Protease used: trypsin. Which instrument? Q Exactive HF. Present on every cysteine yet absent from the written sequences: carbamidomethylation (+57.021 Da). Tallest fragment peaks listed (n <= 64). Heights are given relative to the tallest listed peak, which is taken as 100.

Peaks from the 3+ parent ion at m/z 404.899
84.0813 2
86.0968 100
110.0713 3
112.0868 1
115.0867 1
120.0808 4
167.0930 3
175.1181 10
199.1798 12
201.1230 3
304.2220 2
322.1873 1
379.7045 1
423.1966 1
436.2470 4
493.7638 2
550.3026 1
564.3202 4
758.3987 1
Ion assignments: y(1)+ = 175.1181, y(7)++ = 436.2470, y(9)++ = 550.3026, a(2)+ = 201.1230, Imm-L/I = 86.0968, Imm-R-NH3 = 112.0868
Possible sequences:
1) LDIRLSGPWR: 85%
Chemical formula: C55H89N17O14 | Monoisotopic mass: 1211.6775 Da | Intensity explained: 76% | Bonds covered: 3 of 9 | Neutral mass: 1211.675 Da | Order not fixed by the main ion series: D2-I3, R4-W9